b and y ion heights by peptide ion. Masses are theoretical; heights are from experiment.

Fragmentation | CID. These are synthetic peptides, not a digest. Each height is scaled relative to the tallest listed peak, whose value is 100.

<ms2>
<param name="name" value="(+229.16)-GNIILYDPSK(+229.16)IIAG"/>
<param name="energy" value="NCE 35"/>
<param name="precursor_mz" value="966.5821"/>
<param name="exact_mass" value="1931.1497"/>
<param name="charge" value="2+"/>
<mz_values>373.245 401.235 514.319 515.311 627.403 653.384 730.502 740.487 766.469 780.464 817.534 823.490 837.006 893.548 903.550 914.587 929.066 1018.577 1029.614 1192.677 1202.662 1305.762 1418.846 1531.930</mz_values>
<intensity_values>2 7 14 1 22 2 15 21 5 51 1 1 66 46 13 95 32 100 10 12 1 14 9 2</intensity_values>
<assignment>"y4" "b2" "b3" "y8^2+" "b4" "y10^2+" "y5" "b5" "y12^2+" "b10^2+" "y6" "y13^2+" "b11^2+" "b12^2+" "b6" "y7" "b13^2+" "b7" "y8" "y9" "b9" "y10" "y11" "y12"</assignment>
</ms2>

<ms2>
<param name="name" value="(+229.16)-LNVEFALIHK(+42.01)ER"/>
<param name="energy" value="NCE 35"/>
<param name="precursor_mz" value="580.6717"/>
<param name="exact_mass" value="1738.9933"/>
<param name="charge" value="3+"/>
<mz_values>175.119 304.162 306.167 343.254 362.709 419.251 454.769 457.297 474.267 528.303 556.366 611.326 633.874 642.359 685.408 699.380 718.927 724.410 783.448 832.477 837.494 903.514 908.531 1016.598 1055.600 1129.682</mz_values>
<intensity_values>8 5 31 10 12 12 11 4 42 20 11 100 15 3 47 1 14 38 19 22 18 39 5 42 2 9</intensity_values>
<assignment>"y1" "y2" "y4^2+" "b1" "y5^2+" "y6^2+" "y7^2+" "b2" "y3" "y8^2+" "b3" "y4" "b9^2+" "y10^2+" "b4" "y11^2+" "b10^2+" "y5" "b11^2+" "b5" "y6" "b6" "y7" "b7" "y8" "b8"</assignment>
</ms2>

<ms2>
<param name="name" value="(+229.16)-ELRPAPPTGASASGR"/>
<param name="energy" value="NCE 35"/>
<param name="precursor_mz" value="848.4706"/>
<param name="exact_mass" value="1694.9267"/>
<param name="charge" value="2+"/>
<mz_values>359.213 390.210 450.730 472.297 477.242 534.775 548.279 574.835 605.300 610.353 612.826 628.398 653.869 669.368 689.388 725.451 732.904 761.415 796.488 803.401 900.453 971.490 1068.543 1091.641 1148.662 1219.700 1306.732 1337.728 1377.769 1521.822</mz_values>
<intensity_values>10 1 4 6 1 1 1 1 3 3 5 15 7 100 6 1 5 11 10 7 16 2 63 2 2 2 1 3 1 6</intensity_values>
<assignment>"b1" "y4" "y10^2+" "b2" "y5" "y12^2+" "y6" "b9^2+" "y7" "b10^2+" "y13^2+" "b3" "b11^2+" "y14^2+" "b12^2+" "b4" "b13^2+" "b14^2+" "b5" "y9" "y10" "y11" "y12" "b8" "b9" "b10" "b11" "y14" "b12" "b14"</assignment>
</ms2>

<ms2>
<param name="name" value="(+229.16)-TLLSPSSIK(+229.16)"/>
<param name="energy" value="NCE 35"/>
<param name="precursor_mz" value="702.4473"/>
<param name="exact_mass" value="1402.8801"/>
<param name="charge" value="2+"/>
<mz_values>331.218 332.216 376.276 380.742 444.302 489.360 557.386 576.392 644.418 663.424 741.471 760.477 828.503 847.509 915.535 960.593 1028.619 1073.677</mz_values>
<intensity_values>19 1 31 2 40 10 67 7 85 8 2 100 5 79 9 29 13 25</intensity_values>
<assignment>"b1" "y4^2+" "y1" "y5^2+" "b2" "y2" "b3" "y3" "b4" "y4" "b5" "y5" "b6" "y6" "b7" "y7" "b8" "y8"</assignment>
</ms2>

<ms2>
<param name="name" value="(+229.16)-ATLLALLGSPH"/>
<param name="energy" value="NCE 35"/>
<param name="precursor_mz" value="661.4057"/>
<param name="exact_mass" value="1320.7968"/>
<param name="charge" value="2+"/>
<mz_values>253.130 301.207 340.162 397.183 402.255 510.267 511.306 515.339 623.351 628.423 694.388 699.460 807.472 812.544 920.556 925.628 982.650 1021.604 1069.682 1166.735</mz_values>
<intensity_values>57 2 4 14 2 17 4 8 9 21 5 55 3 85 2 65 43 4 100 6</intensity_values>
<assignment>"y2" "b1" "y3" "y4" "b2" "y5" "y10^2+" "b3" "y6" "b4" "y7" "b5" "y8" "b6" "y9" "b7" "b8" "y10" "b9" "b10"</assignment>
</ms2>

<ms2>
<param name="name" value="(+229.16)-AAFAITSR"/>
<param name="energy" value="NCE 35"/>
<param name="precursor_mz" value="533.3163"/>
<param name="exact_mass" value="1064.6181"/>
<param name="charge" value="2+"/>
<mz_values>175.119 262.151 274.164 301.207 363.199 372.244 476.283 519.313 547.320 590.350 694.388 703.434 765.425 804.482 891.514</mz_values>
<intensity_values>21 5 1 31 9 26 9 32 17 93 32 100 59 45 21</intensity_values>
<assignment>"y1" "y2" "y5^2+" "b1" "y3" "b2" "y4" "b3" "y5" "b4" "y6" "b5" "y7" "b6" "b7"</assignment>
</ms2>

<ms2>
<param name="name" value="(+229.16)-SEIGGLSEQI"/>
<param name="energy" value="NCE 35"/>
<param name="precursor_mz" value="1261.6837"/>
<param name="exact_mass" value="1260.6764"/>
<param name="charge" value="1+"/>
<mz_values>446.245 559.329 616.350 673.372 703.362 786.456 816.446 873.488 945.489 1002.531 1130.589</mz_values>
<intensity_values>26 27 21 40 1 63 3 36 1 77 100</intensity_values>
<assignment>"b2" "b3" "b4" "b5" "y7" "b6" "y8" "b7" "y9" "b8" "b9"</assignment>
</ms2>

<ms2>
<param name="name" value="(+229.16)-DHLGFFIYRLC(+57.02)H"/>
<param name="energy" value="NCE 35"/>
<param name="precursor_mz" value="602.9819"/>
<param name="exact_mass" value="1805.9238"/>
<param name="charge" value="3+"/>
<mz_values>241.632 298.174 316.107 326.684 345.197 374.682 400.219 429.191 431.224 473.753 482.256 504.758 530.295 578.292 585.293 595.340 611.827 652.362 663.345 689.877 731.874 746.419 748.356 799.430 826.434 861.440 946.498 1008.508 1059.583 1155.577 1212.598</mz_values>
<intensity_values>2 7 2 20 8 2 33 3 3 35 20 12 13 6 31 12 3 9 10 23 9 26 32 10 100 21 4 10 1 2 2</intensity_values>
<assignment>"b2^2+" "b3^2+" "y2" "b4^2+" "b1" "y5^2+" "b5^2+" "y3" "y6^2+" "b6^2+" "b2" "y7^2+" "b7^2+" "y8^2+" "y4" "b3" "b8^2+" "b4" "y10^2+" "b9^2+" "y11^2+" "b10^2+" "y5" "b5" "b11^2+" "y6" "b6" "y7" "b7" "y8" "y9"</assignment>
</ms2>

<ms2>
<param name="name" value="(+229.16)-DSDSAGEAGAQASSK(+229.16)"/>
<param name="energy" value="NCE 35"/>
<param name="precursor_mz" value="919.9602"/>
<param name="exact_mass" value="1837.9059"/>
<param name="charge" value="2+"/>
<mz_values>345.197 376.276 432.229 463.308 474.769 547.256 550.340 603.320 621.377 634.288 705.325 749.435 762.347 820.473 877.494 891.389 948.531 962.426 1019.448 1077.574 1090.485 1134.595 1205.632 1218.544 1289.581 1292.664 1376.613 1407.691 1463.645 1494.723</mz_values>
<intensity_values>14 10 6 13 3 100 23 2 28 16 19 17 13 13 40 54 53 27 15 10 19 33 16 24 13 80 7 5 4 18</intensity_values>
<assignment>"b1" "y1" "b2" "y2" "y8^2+" "b3" "y3" "y11^2+" "y4" "b4" "b5" "y5" "b6" "y6" "y7" "b7" "y8" "b8" "b9" "y9" "b10" "y10" "y11" "b11" "b12" "y12" "b13" "y13" "b14" "y14"</assignment>
</ms2>

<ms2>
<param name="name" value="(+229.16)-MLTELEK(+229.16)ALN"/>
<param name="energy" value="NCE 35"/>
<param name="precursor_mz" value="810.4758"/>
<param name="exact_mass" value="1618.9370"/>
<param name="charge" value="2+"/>
<mz_values>317.182 361.211 474.295 523.308 573.832 575.342 630.374 652.388 674.440 687.907 704.385 744.449 803.482 817.469 916.567 946.512 1045.609 1146.657 1259.741 1303.770 1374.807</mz_values>
<intensity_values>1 6 9 1 2 6 5 44 23 70 19 100 5 6 7 12 4 10 5 4 3</intensity_values>
<assignment>"y3" "b1" "b2" "y7^2+" "y8^2+" "b3" "y9^2+" "b7^2+" "y4" "b8^2+" "b4" "b9^2+" "y5" "b5" "y6" "b6" "y7" "y8" "y9" "b7" "b8"</assignment>
</ms2>

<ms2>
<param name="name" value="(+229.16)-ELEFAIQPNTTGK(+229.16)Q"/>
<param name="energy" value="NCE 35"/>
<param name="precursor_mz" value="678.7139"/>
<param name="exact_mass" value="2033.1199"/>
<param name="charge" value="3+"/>
<mz_values>331.705 382.229 487.777 504.334 551.806 561.356 601.339 608.348 643.867 662.403 748.408 763.451 819.445 877.494 932.529 944.533 974.547 1060.588 1102.605 1271.683</mz_values>
<intensity_values>2 1 100 6 28 25 7 8 3 12 15 6 63 2 24 35 62 84 4 1</intensity_values>
<assignment>"y4^2+" "y5^2+" "y7^2+" "y2" "y8^2+" "y3" "b3" "y9^2+" "y10^2+" "y4" "b4" "y5" "b5" "y6" "b6" "b13^2+" "y7" "b7" "y8" "b9"</assignment>
</ms2>

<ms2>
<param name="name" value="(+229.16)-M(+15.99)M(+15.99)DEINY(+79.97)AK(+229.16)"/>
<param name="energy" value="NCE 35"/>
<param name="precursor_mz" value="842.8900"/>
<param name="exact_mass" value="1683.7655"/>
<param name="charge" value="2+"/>
<mz_values>376.276 377.206 447.313 459.238 523.760 524.241 581.273 639.268 690.343 768.311 804.385 881.395 917.469 995.438 1046.512 1161.539 1238.467 1308.574 1309.504</mz_values>
<intensity_values>59 36 27 2 1 8 4 100 18 37 73 24 42 10 91 25 13 37 69</intensity_values>
<assignment>"y1" "b1" "y2" "y5^2+" "y6^2+" "b2" "y7^2+" "b3" "y3" "b4" "y4" "b5" "y5" "b6" "y6" "y7" "b7" "y8" "b8"</assignment>
</ms2>

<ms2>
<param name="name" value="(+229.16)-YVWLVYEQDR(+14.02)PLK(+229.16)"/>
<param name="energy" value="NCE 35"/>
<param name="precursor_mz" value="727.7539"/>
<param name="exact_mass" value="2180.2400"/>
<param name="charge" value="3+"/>
<mz_values>293.710 376.276 378.768 393.234 436.282 489.360 492.302 500.311 564.832 586.413 646.364 678.381 695.898 752.440 756.529 791.465 798.425 845.480 846.951 871.556 890.534 895.014 903.493 999.615 1053.597 1128.657 1182.640 1291.721 1310.698 1390.789 1425.725 1503.873</mz_values>
<intensity_values>7 39 72 47 3 16 54 59 4 97 30 38 73 34 18 46 21 100 64 6 54 85 15 8 12 5 16 8 3 4 22 1</intensity_values>
<assignment>"y3^2+" "y1" "y4^2+" "b1" "y5^2+" "y2" "b2" "y6^2+" "y7^2+" "y3" "y8^2+" "b3" "y9^2+" "y10^2+" "y4" "b4" "b10^2+" "y11^2+" "b11^2+" "y5" "b5" "y12^2+" "b12^2+" "y6" "b6" "y7" "b7" "y8" "b8" "y9" "b9" "y10"</assignment>
</ms2>